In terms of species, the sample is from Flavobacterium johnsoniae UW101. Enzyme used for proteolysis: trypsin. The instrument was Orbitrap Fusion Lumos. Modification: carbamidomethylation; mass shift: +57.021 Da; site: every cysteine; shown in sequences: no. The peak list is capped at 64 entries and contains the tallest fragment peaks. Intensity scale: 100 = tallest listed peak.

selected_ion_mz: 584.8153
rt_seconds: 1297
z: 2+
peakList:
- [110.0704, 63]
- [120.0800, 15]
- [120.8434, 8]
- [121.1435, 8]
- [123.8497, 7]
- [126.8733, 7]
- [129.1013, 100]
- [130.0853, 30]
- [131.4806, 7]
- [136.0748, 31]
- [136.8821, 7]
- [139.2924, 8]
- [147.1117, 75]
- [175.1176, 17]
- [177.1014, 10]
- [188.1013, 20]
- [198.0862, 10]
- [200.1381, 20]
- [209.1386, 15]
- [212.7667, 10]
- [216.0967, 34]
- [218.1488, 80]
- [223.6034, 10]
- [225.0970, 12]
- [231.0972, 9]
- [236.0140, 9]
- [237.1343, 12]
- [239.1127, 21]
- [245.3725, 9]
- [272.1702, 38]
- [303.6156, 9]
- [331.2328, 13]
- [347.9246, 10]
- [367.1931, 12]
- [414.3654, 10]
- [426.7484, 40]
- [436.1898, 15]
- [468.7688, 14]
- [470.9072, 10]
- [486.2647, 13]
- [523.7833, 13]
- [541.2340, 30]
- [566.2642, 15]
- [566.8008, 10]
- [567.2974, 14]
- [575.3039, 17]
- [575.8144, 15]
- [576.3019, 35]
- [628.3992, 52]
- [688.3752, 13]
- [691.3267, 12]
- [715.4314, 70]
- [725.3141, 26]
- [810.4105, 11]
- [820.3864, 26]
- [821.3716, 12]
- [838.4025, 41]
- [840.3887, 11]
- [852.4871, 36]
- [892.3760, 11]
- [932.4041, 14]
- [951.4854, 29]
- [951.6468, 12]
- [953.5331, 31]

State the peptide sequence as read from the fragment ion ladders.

The 2+ precursor at m/z 584.8153 corresponds to a neutral mass of 1167.616 Da.

y ions: C-terminus first, starting mass water plus a proton (19.018):
y1 147.1117: +128.0939 = K
y2 218.1488: +71.0371 = A
y3 331.2328: +113.0840 = L/I
y? 628.3992: +297.1664 = a gap (residues unknown)
y? 715.4314: +87.0322 = S
y? 852.4871: +137.0557 = H
y? 953.5331: +101.0460 = T
Delta mass, final y ion to intact peptide (MH+): 215.09 = perhaps N + T, or Q + S (order unknown)

In the b series, reading runs from the N-terminus and begins at a proton (1.007):
b2 216.0967: +215.0894 = perhaps N + T, or Q + S (order unknown)
b? 541.2340: +325.1373 = a gap (residues unknown)
b? 725.3141: +184.0801 = perhaps P + S (order unknown)
b? 838.4025: +113.0884 = L/I
b? 951.4854: +113.0829 = L/I
Remainder from the last b ion to MH+ minus water: 199.13 = perhaps A + K (order unknown)

Putting the steps together: (215.0894 Da)THS(184.0801 Da)LLAK. This is not a full sequence. I and L are not distinguished.

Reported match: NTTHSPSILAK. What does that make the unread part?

Gap 215.0894 -> NT (215.091)
Gap 184.0801 -> PS (184.085)
Total: 1167.625 Da calculated, 1167.616 Da from the precursor.

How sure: confident
Explained peaks: 110.07 (imm H) | 129.10 (y1-H2O) | 130.09 (y1-NH3) | 147.11 (y1) | 188.10 (a2) | 198.09 (b2-H2O) | 200.14 (y2-H2O) | 216.10 (b2) | 218.15 (y2) | 225.10 (HS internal) | 239.11 (TH internal) | 331.23 (y3) | 426.75 (y8++) | 436.19 (b4-H2O) | 541.23 (b5) | 575.81 (parent-H2O++) | 576.30 (parent-NH3++) | 628.40 (y6) | 715.43 (y7) | 725.31 (b7) | 810.41 (a8) | 820.39 (b8-H2O) | 821.37 (b8-NH3) | 838.40 (b8) | 852.49 (y8) | 951.49 (b9) | 953.53 (y9)